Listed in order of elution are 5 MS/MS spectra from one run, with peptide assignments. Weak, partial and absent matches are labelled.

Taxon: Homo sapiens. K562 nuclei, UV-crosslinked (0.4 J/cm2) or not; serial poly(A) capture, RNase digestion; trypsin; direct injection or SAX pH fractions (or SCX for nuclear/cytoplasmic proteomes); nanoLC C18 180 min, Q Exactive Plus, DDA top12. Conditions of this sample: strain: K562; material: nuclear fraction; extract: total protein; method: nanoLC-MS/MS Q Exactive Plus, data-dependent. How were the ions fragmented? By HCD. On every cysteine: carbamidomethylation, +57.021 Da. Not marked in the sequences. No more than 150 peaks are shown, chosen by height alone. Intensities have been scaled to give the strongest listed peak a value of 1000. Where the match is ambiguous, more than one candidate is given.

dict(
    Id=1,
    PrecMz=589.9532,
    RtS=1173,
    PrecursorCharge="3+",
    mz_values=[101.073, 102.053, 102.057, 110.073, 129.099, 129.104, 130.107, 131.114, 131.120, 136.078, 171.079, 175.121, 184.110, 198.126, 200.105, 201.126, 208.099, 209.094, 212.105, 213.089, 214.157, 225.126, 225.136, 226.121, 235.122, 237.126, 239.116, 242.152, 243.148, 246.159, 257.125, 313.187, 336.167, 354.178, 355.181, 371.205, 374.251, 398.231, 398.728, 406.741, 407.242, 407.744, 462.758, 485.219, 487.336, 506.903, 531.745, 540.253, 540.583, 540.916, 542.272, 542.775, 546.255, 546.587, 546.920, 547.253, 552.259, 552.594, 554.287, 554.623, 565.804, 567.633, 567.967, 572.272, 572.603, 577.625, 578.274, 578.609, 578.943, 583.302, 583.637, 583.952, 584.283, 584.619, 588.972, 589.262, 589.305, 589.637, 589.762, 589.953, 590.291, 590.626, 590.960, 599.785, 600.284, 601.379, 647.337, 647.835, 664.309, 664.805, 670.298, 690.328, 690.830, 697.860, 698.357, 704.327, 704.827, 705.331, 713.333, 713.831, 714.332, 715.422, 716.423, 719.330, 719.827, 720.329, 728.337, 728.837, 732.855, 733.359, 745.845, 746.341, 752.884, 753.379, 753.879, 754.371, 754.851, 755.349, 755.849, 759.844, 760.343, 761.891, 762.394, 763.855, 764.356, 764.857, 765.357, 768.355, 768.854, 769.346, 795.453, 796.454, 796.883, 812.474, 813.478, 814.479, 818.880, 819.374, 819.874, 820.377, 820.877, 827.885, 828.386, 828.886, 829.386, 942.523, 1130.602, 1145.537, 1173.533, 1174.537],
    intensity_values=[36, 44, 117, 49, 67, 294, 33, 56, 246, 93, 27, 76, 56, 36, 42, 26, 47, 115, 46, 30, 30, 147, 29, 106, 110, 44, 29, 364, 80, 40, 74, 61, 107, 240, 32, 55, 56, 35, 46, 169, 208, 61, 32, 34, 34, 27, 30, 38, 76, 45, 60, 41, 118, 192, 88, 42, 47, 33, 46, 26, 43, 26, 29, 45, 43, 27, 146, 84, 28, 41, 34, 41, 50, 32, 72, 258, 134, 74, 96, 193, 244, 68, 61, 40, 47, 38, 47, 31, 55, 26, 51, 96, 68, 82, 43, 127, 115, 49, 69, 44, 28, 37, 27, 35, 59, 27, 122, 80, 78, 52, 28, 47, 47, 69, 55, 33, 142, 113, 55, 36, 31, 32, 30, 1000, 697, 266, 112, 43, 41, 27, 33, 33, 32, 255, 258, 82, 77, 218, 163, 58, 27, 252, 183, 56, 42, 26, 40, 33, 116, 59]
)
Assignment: IQAQEDREKGQMPHT
Assignment confidence: high
Stretches of unproven order: R7-K9, G10-Q11, H14-T15
Peak assignments: y2 257.125 | y3 354.178 | y4 485.219 | y6 670.298 | y9++ 542.272 | y10++ 599.785 | y11++ 664.309 | y12++ 728.337 | y13++ 763.855 | y14++ 827.885 | y14+++ 552.259 | b2 242.152 | b3 313.187 | y1-H2O 102.053 | y2-H2O 239.116 | y3-H2O 336.167 | y12-H2O++ 719.330 | y12-NH3++ 719.827 | y13-H2O++ 754.851 | y14-H2O++ 818.880 | y14-NH3++ 819.374 | b2-NH3 225.126 | a2 214.157 | precursor-H2O+++ 583.952 | precursor-NH3+++ 584.283 | precursor+++ 589.953 | imm H 110.073 | y3 isotope 355.181 | y9++ isotope 542.775 | y14+++ isotope 552.594 | precursor-NH3+++ isotope 584.619 | precursor+++ isotope 590.291 | precursor+++ 2nd isotope 590.626 | precursor+++ 3rd isotope 590.960 | y10++ isotope 600.284 | y11++ isotope 664.805 | y12-NH3++ isotope 720.329 | y12++ isotope 728.837 | y13-H2O++ isotope 755.349 | y13-H2O++ 2nd isotope 755.849 | y13++ isotope 764.356 | y13++ 2nd isotope 764.857 | y13++ 3rd isotope 765.357 | y14-NH3++ isotope 819.874 | y14-NH3++ 2nd isotope 820.377 | y14-NH3++ 3rd isotope 820.877 | y14++ isotope 828.386 | y14++ 2nd isotope 828.886 | y14++ 3rd isotope 829.386

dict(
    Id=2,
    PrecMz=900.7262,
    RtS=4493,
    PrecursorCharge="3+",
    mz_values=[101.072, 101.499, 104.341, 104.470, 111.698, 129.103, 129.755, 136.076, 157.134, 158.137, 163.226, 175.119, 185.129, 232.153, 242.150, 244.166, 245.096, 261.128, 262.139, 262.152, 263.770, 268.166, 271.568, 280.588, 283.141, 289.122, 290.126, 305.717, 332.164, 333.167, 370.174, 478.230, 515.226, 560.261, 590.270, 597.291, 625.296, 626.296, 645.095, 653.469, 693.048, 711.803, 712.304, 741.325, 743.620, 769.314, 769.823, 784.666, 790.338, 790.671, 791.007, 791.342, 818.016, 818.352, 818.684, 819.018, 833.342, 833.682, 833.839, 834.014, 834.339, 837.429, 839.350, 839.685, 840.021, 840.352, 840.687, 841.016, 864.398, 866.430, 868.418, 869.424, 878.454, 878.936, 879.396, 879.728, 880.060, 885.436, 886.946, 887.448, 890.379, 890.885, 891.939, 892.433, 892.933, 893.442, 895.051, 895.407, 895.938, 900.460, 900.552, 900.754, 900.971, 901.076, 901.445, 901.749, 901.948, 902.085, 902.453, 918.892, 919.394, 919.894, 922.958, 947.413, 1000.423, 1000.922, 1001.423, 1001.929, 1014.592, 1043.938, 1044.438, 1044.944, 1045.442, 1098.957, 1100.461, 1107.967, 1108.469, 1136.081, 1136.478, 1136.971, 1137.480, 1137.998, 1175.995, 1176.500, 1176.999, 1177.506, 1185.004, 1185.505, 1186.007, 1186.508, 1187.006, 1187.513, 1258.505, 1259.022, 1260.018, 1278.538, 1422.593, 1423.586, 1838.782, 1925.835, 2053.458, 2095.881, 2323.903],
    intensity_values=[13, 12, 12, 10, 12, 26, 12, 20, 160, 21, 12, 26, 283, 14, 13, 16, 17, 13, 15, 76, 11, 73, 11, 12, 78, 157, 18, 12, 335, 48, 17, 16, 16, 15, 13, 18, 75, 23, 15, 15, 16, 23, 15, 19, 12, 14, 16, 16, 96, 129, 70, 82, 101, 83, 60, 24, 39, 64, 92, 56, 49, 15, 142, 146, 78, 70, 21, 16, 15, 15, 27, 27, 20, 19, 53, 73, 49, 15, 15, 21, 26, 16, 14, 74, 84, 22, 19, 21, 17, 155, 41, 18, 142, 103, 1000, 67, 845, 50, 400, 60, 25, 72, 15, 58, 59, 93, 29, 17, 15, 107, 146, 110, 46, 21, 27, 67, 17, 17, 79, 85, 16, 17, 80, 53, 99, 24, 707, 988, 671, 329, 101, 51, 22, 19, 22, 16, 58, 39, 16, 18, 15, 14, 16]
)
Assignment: AIM(ox)PGQSYGLEDGSCSYKDFSESR
Assignment confidence: high
Stretches of unproven order: A1-I2, G13-S14, C15-Y17, K18-D19, S21-E22
Peak assignments: y1 175.119 | y2 262.152 | y4 478.230 | y5 625.296 | y7 868.418 | y10 1278.538 | y12 1422.593 | y12++ 711.803 | y13++ 769.314 | y14++ 833.839 | y15++ 890.379 | y16++ 918.892 | y17++ 1000.423 | y18++ 1043.938 | y19++ 1107.967 | y20++ 1136.478 | y21++ 1185.004 | y21+++ 790.338 | y22+++ 839.350 | b2 185.129 | b3 332.164 | b8 864.398 | y19-H2O++ 1098.957 | y21-H2O++ 1175.995 | b3-CH4SO 268.166 | a2 157.134 | precursor-CH4SO+++ 879.396 | precursor-NH3+++ 895.051 | int. M(ox)P 245.096 | int. IM(ox) 261.128 | int. PGQ 283.141 | int. PGQS 370.174 | imm Q 101.072 | imm Y 136.076 | a2 isotope 158.137 | b3 isotope 333.167 | y5 isotope 626.296 | y12++ isotope 712.304 | y21+++ isotope 790.671 | y21+++ 2nd isotope 791.007 | y21+++ 3rd isotope 791.342 | y14++ isotope 834.339 | y22+++ isotope 839.685 | y22+++ 2nd isotope 840.021 | y22+++ 3rd isotope 840.352 | y7 isotope 869.424 | precursor-CH4SO+++ isotope 879.728 | precursor-CH4SO+++ 2nd isotope 880.060 | y15++ isotope 890.885 | y16++ isotope 919.394 | y17++ isotope 1000.922 | y17++ 2nd isotope 1001.423 | y17++ 3rd isotope 1001.929 | y18++ isotope 1044.438 | y18++ 2nd isotope 1044.944 | y18++ 3rd isotope 1045.442 | y19++ isotope 1108.469 | y20++ isotope 1136.971 | y20++ 2nd isotope 1137.480 | y21-H2O++ isotope 1176.500 | y21-H2O++ 2nd isotope 1176.999 | y21-H2O++ 3rd isotope 1177.506 | y21++ isotope 1185.505 | y21++ 2nd isotope 1186.007 | y21++ 3rd isotope 1186.508 | y12 isotope 1423.586

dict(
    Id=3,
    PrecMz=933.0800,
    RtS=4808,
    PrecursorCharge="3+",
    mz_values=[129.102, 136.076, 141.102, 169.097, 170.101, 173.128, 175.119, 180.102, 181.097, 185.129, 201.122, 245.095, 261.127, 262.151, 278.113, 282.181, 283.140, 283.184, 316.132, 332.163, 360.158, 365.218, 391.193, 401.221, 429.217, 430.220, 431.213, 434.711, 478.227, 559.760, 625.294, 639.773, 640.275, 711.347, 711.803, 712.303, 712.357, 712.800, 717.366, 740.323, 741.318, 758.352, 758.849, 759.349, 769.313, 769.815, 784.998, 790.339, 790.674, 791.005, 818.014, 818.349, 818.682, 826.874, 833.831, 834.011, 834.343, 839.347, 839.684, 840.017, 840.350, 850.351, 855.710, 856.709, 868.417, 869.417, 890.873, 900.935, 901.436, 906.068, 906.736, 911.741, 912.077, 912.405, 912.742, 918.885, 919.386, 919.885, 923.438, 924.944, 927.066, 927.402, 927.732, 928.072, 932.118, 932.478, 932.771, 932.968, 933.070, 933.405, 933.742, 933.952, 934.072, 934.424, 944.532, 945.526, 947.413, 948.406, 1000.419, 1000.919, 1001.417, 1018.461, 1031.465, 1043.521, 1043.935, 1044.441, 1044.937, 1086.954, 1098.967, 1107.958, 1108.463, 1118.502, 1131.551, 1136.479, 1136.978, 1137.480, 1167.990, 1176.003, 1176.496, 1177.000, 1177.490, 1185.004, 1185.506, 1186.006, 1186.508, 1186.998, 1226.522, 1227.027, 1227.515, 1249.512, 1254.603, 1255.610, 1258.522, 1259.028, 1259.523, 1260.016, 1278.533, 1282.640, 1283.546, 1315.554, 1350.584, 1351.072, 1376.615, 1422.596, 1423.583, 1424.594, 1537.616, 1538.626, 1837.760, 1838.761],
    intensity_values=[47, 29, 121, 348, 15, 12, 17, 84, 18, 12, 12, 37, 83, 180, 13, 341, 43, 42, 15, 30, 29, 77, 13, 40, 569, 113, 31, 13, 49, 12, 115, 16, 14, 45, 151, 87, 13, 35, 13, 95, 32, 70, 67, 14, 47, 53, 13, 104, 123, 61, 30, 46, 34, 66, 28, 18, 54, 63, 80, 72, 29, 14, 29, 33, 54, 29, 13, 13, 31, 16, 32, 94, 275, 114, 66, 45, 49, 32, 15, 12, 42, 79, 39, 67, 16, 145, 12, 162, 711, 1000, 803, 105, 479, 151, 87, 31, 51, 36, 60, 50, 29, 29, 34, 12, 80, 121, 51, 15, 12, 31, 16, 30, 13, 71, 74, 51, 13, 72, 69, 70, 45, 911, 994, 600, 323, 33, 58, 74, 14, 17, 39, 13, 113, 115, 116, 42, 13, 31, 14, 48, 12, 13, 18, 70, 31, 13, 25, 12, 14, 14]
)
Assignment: PAIM(ox)PGQSYGLEDGSCSYKDFSESR
Assignment confidence: fairly high
Stretches of unproven order: G14-S15, S17-Y18
Peak assignments: y1 175.119 | y2 262.151 | y3 391.193 | y4 478.227 | y5 625.294 | y6 740.323 | y7 868.417 | y7++ 434.711 | y9 1118.502 | y9++ 559.760 | y10 1278.533 | y10++ 639.773 | y12 1422.596 | y12++ 711.803 | y13 1537.616 | y13++ 769.313 | y14++ 833.831 | y16++ 918.885 | y17++ 1000.419 | y18++ 1043.935 | y19++ 1107.958 | y20++ 1136.479 | y21++ 1185.004 | y22++ 1258.522 | y22+++ 839.347 | y24++ 1350.584 | b2 169.097 | b3 282.181 | b4 429.217 | b7 711.347 | b10 1018.461 | b11 1131.551 | b20++ 1086.954 | y19-H2O++ 1098.967 | y21-H2O++ 1176.003 | y22-CH4SO++ 1226.522 | y22-H2O++ 1249.512 | b4-CH4SO 365.218 | a2 141.102 | a4 401.221 | precursor-CH4SO+++ 911.741 | precursor-H2O+++ 927.066 | precursor-NH3+++ 927.402 | precursor+++ 933.070 | int. AI 185.129 | int. M(ox)P 245.095 | int. IM(ox) 261.127 | int. PGQ 283.140 | int. AIM(ox) 332.163 | imm Y 136.076 | b2 isotope 170.101 | b3 isotope 283.184 | b4 isotope 430.220 | y10++ isotope 640.275 | y12++ isotope 712.303 | y12++ 2nd isotope 712.800 | y13++ isotope 769.815 | y22+++ isotope 839.684 | y22+++ 2nd isotope 840.017 | y22+++ 3rd isotope 840.350 | y7 isotope 869.417 | precursor-CH4SO+++ isotope 912.077 | precursor-CH4SO+++ 2nd isotope 912.405 | precursor-CH4SO+++ 3rd isotope 912.742 | y16++ isotope 919.386 | y16++ 2nd isotope 919.885 | precursor-NH3+++ isotope 927.732 | precursor-NH3+++ 2nd isotope 928.072 | precursor+++ isotope 933.405 | precursor+++ 2nd isotope 933.742 | precursor+++ 3rd isotope 934.072 | y17++ isotope 1000.919 | y17++ 2nd isotope 1001.417 | y18++ isotope 1044.441 | y18++ 2nd isotope 1044.937 | y19++ isotope 1108.463 | y20++ isotope 1136.978 | y20++ 2nd isotope 1137.480 | y21-H2O++ isotope 1176.496 | y21-H2O++ 2nd isotope 1177.000 | y21++ isotope 1185.506 | y21++ 2nd isotope 1186.006 | y21++ 3rd isotope 1186.508 | y22-CH4SO++ isotope 1227.027 | y22++ isotope 1259.028 | y22++ 2nd isotope 1259.523 | y22++ 3rd isotope 1260.016 | y13 isotope 1538.626

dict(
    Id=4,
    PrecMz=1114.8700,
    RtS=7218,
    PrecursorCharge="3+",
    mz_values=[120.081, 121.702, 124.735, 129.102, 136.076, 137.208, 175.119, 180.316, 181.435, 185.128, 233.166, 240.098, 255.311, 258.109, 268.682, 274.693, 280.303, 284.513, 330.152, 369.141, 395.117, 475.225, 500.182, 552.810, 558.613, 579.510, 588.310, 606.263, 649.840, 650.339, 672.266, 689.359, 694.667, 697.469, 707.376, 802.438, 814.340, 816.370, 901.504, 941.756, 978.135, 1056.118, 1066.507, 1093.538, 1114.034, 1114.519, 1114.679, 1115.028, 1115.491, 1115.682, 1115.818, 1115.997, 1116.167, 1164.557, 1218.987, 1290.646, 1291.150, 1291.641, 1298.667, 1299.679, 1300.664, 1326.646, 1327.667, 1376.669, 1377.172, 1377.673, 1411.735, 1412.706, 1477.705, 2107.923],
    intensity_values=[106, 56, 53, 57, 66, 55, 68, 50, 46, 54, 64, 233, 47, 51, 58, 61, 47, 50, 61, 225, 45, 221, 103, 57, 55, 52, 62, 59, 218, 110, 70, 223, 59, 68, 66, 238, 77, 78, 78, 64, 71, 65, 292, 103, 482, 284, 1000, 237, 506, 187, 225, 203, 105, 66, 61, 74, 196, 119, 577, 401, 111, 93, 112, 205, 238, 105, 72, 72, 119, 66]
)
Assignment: ENEM(ox)ATAASSSSLEKSYELPDGQVITIGNER
Assignment confidence: fairly high
Stretches of unproven order: E1-A5, T6-A7, A8-E18, P20-Q23, G28-E30
Peak assignments: y1 175.119 | y4 475.225 | y5 588.310 | y6 689.359 | y7 802.438 | y8 901.504 | y12 1298.667 | y12++ 649.840 | y13 1411.735 | y24++ 1290.646 | y26++ 1376.669 | imm Y 136.076 | y12++ isotope 650.339 | y24++ isotope 1291.150 | y24++ 2nd isotope 1291.641 | y12 isotope 1299.679 | y26++ isotope 1377.172 | y26++ 2nd isotope 1377.673

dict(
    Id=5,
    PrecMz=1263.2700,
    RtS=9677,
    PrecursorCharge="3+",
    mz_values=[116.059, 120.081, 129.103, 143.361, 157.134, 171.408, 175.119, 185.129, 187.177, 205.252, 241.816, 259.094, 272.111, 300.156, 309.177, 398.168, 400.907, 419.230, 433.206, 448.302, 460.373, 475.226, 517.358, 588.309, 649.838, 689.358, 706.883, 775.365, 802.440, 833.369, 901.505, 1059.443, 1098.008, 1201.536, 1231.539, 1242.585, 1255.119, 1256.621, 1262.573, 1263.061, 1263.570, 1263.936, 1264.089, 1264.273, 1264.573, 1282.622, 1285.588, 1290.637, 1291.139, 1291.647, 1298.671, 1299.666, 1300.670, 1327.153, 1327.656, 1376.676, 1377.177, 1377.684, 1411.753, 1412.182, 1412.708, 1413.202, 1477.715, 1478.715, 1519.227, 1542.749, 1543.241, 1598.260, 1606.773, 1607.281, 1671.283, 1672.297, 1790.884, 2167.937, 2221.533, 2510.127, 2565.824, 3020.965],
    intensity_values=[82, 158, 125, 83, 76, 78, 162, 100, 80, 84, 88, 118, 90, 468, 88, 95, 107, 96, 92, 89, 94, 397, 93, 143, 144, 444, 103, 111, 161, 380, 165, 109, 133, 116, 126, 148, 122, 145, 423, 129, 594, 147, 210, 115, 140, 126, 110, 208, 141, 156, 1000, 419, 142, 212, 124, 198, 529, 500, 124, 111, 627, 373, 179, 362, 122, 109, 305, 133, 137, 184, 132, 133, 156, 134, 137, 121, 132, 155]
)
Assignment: ALDFEQEMATAASSSSLEKSYELPDGQVITIGNER picked at isotope +1
Assignment confidence: low
Other contenders: ALDFEQ(deam)EMATAASSSSLEKSYELPDGQVITIGNER, low
A deamidated peptide is hard to tell from a heavier isotope of the unmodified one.
Peak assignments, taking the likeliest candidate: y1 175.119 | y4 475.226 | y5 588.309 | y6 689.358 | y7 802.440 | y8 901.505 | y12 1298.671 | y12++ 649.838 | y13 1411.753 | y16 1790.884 | y23++ 1255.119 | y24++ 1290.637 | y26++ 1376.676 | y27++ 1412.182 | y28++ 1477.715 | b2 185.129 | b3 300.156 | b7 833.369 | a2 157.134 | int. PDGQ 398.168 | imm F 120.081 | y24++ isotope 1291.139 | y24++ 2nd isotope 1291.647 | y12 isotope 1299.666 | y12 2nd isotope 1300.670 | y26++ isotope 1377.177 | y26++ 2nd isotope 1377.684